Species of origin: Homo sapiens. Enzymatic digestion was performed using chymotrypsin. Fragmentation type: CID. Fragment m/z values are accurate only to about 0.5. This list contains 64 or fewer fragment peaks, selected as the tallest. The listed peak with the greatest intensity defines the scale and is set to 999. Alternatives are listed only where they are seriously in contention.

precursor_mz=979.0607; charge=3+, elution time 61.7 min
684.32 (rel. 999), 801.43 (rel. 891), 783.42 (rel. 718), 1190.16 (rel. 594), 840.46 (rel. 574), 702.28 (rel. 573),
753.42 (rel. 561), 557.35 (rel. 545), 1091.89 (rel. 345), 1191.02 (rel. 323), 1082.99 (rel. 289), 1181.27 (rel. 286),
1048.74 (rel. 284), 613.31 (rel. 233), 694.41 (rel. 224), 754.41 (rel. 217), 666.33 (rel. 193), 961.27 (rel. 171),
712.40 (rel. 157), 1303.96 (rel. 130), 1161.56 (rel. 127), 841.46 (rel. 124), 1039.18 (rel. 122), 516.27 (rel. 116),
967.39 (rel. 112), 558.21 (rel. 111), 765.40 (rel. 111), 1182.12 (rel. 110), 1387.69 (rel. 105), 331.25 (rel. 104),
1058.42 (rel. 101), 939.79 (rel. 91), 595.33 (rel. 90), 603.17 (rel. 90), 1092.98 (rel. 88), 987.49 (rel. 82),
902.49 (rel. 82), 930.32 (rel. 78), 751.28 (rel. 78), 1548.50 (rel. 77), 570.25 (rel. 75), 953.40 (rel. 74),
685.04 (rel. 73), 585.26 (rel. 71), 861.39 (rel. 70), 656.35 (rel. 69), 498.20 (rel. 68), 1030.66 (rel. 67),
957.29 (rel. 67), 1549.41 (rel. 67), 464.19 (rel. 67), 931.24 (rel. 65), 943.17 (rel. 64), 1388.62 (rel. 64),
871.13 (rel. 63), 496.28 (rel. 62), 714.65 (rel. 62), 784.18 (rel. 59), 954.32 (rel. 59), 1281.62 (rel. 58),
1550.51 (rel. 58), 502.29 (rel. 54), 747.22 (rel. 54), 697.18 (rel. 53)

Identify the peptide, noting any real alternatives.
1) DC[Carbamidomethyl]SHDEDAGASC[Carbamidomethyl]ENPESSFSPVPEGVR: 0.99

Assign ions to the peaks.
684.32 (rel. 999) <unassigned>, 801.43 (rel. 891) <unassigned>, 783.42 (rel. 718) <unassigned>, 1190.16 (rel. 594) <b22^2>, 840.46 (rel. 574) <y8>, 702.28 (rel. 573) <unassigned>,
753.42 (rel. 561) <y7>, 557.35 (rel. 545) <y5>, 1091.89 (rel. 345) <b20^2>, 1191.02 (rel. 323) <unassigned>, 1082.99 (rel. 289) <b20-18^2>, 1181.27 (rel. 286) <unassigned>,
1048.74 (rel. 284) <b19^2>, 613.31 (rel. 233) <unassigned>, 694.41 (rel. 224) <y13^2>, 754.41 (rel. 217) <y7 iso1>, 666.33 (rel. 193) <unassigned>, 961.27 (rel. 171) <unassigned>,
712.40 (rel. 157) <unassigned>, 1303.96 (rel. 130) <unassigned>, 1161.56 (rel. 127) <y11>, 841.46 (rel. 124) <y8 iso1>, 1039.18 (rel. 122) <y20^2>, 516.27 (rel. 116) <unassigned>,
967.39 (rel. 112) <unassigned>, 558.21 (rel. 111) <y5 iso1>, 765.40 (rel. 111) <unassigned>, 1182.12 (rel. 110) <unassigned>, 1387.69 (rel. 105) <y13>, 331.25 (rel. 104) <y3>,
1058.42 (rel. 101) <b10>, 939.79 (rel. 91) <y17^2>, 595.33 (rel. 90) <unassigned>, 603.17 (rel. 90) <unassigned>, 1092.98 (rel. 88) <unassigned>, 987.49 (rel. 82) <y9>,
902.49 (rel. 82) <unassigned>, 930.32 (rel. 78) <b8>, 751.28 (rel. 78) <y14^2>, 1548.50 (rel. 77) <b14>, 570.25 (rel. 75) <unassigned>, 953.40 (rel. 74) <unassigned>,
685.04 (rel. 73) <unassigned>, 585.26 (rel. 71) <unassigned>, 861.39 (rel. 70) <unassigned>, 656.35 (rel. 69) <y6>, 498.20 (rel. 68) <unassigned>, 1030.66 (rel. 67) <unassigned>,
957.29 (rel. 67) <unassigned>, 1549.41 (rel. 67) <b14 iso1>, 464.19 (rel. 67) <unassigned>, 931.24 (rel. 65) <unassigned>, 943.17 (rel. 64) <unassigned>, 1388.62 (rel. 64) <y13 iso1>,
871.13 (rel. 63) <unassigned>, 496.28 (rel. 62) <unassigned>, 714.65 (rel. 62) <unassigned>, 784.18 (rel. 59) <unassigned>, 954.32 (rel. 59) <unassigned>, 1281.62 (rel. 58) <unassigned>,
1550.51 (rel. 58) <unassigned>, 502.29 (rel. 54) <unassigned>, 747.22 (rel. 54) <unassigned>, 697.18 (rel. 53) <unassigned>

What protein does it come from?
CD5 antigen-like (CD5L, O43866), residues 113 to 139.

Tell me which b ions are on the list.
b8, b10, b14, b19, b20 and b22.

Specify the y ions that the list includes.
y3, y5, y6, y7, y8, y9, y11, y13, y14, y17 and y20.

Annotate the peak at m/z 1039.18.
Peak at m/z 1039.18, assigned y20^2: the last 20 residues (AGASCENPESSFSPVPEGVR), charge 2+.